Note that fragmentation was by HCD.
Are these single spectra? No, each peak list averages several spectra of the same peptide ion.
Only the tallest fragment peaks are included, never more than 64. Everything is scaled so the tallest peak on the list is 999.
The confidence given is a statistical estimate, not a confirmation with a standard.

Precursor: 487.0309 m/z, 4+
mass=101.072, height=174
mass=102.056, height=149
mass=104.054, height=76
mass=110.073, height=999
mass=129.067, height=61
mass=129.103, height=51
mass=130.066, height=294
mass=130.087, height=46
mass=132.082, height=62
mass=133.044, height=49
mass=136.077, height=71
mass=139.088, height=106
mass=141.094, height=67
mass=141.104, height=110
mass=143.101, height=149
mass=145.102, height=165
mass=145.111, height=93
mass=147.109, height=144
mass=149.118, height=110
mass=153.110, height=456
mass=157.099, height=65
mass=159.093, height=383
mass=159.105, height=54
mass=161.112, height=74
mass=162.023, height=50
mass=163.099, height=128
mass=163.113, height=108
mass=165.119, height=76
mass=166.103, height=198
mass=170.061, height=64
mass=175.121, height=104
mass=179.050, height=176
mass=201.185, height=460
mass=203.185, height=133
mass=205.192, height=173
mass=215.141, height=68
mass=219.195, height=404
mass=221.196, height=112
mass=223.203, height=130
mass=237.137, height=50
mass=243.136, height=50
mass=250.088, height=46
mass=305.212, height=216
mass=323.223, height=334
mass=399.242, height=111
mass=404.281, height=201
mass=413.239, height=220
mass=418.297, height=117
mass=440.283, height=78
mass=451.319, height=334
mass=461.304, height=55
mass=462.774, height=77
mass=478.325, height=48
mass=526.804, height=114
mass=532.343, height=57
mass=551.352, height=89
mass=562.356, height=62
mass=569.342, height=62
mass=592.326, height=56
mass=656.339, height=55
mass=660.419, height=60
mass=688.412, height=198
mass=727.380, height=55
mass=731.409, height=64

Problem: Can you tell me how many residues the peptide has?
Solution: Peptide length = 10 residues.

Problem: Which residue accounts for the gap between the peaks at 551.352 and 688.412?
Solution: Observed difference: 137.060. Matching residue: histidine (H). Residue mass: 137.059.

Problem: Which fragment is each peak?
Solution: 110.073 is H immonium; 159.093 is W immonium; 451.319 is y(1)+; 413.239 is b(4)++; 305.212 is whole tag; 404.281 is b(1)+; 688.412 is b(3)+; 101.072 is Q immonium; 526.804 is b(6)++; 551.352 is b(2)+; 462.774 is b(5)++; 562.356 is y(2)-NH3+; 660.419 is a(3)+

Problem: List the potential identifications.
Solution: (itraq8)-VFHHVQWQQK(itraq8), confident

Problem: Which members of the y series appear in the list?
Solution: y1.